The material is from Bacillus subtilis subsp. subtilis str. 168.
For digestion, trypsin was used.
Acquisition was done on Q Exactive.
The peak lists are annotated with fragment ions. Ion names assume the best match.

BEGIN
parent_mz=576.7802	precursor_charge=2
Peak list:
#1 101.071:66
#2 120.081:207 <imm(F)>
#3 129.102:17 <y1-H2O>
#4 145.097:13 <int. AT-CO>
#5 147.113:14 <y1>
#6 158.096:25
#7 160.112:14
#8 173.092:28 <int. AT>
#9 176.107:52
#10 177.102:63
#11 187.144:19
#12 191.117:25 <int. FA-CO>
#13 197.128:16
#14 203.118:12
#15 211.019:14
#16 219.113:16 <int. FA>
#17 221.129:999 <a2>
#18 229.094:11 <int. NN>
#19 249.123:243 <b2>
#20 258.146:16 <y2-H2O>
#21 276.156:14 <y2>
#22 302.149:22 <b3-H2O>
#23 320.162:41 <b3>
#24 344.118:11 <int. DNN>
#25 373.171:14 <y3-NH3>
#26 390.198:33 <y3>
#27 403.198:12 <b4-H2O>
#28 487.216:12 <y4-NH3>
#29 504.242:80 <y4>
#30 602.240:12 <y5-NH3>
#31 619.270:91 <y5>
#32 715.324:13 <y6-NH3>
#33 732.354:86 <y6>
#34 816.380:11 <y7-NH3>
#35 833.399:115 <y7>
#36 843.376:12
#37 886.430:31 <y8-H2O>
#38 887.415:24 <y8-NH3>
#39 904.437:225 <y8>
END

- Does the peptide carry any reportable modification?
  No modifications to list.

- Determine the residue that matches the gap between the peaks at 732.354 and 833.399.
  Spacing 101.045 -> threonine (T), residue mass 101.048.

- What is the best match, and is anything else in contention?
  TFATLDNNEK
Match confidence: very high
Alternatives: -

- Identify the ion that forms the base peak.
  The signal at m/z 221.129 is annotated a2: the first 2 residues (TF), charge 1+, minus CO.